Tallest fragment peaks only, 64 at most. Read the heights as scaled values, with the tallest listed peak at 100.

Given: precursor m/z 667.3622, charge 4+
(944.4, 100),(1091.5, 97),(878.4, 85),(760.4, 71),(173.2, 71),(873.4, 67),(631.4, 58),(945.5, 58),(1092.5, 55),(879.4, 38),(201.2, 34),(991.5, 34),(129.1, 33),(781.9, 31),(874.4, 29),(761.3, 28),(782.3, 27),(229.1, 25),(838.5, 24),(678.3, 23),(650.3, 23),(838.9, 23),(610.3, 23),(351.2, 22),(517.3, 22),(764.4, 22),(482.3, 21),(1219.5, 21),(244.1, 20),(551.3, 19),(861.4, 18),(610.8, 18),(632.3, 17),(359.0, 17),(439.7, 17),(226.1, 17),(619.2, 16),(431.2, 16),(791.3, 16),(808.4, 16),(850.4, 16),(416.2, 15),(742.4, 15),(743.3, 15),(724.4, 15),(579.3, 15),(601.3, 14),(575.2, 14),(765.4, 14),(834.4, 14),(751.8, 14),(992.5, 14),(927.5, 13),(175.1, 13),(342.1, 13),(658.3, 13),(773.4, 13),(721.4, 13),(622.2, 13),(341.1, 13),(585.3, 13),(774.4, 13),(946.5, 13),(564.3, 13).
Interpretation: SLVNHVNNLLDLDKFALENTQLR (0.99)
Mods: none; Formula: C117H192N34O37; Monoisotopic mass: 2665.4188 Da; Mass error: +0.3 ppm; Share of listed intensity explained: 67%; Cleavages seen: 15 of 22; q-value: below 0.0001; Protein's organism: Trichodesmium erythraeum; Measured neutral mass: 2665.420 Da; Order not shown by the fragments: S1-L2, V3-H5, D11-K14, Q21-L22
Interpreted peaks: 944.4 = y8, 1091.5 = y9, 878.4 = b8, 760.4 = y6, 173.2 = a2, 873.4 = y7, 631.4 = y5, 945.5 = y8 M+1, 1092.5 = y9 M+1, 879.4 = b8 M+1, 201.2 = b2, 991.5 = b9, 781.9 = y13^2+, 874.4 = y7 M+1, 761.3 = y6 M+1, 838.5 = y14^2+, 650.3 = b6, 610.3 = b11^2+ or y10^2+, 517.3 = y4, 764.4 = b7, 1219.5 = b11 or y10, 551.3 = b5, 861.4 = b8-17, 850.4 = a8, 416.2 = y3, 742.4 = y6-18, 724.4 = y12^2+ or b13^2+, 575.2 = b15^3+, 992.5 = b9 M+1, 927.5 = y8-17, 175.1 = y1

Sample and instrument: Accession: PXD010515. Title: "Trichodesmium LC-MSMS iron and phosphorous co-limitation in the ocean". The sample was obtained from Trichodesmium erythraeum IMS101. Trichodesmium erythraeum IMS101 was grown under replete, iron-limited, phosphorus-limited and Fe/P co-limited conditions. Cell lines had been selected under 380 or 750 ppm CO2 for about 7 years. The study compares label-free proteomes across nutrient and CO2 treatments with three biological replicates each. Conditions of this sample: strain: IMS101. Enzymatic digestion was performed using trypsin. Spectrometer: Orbitrap Fusion. The fragment scans are low resolution (about ±0.5 m/z).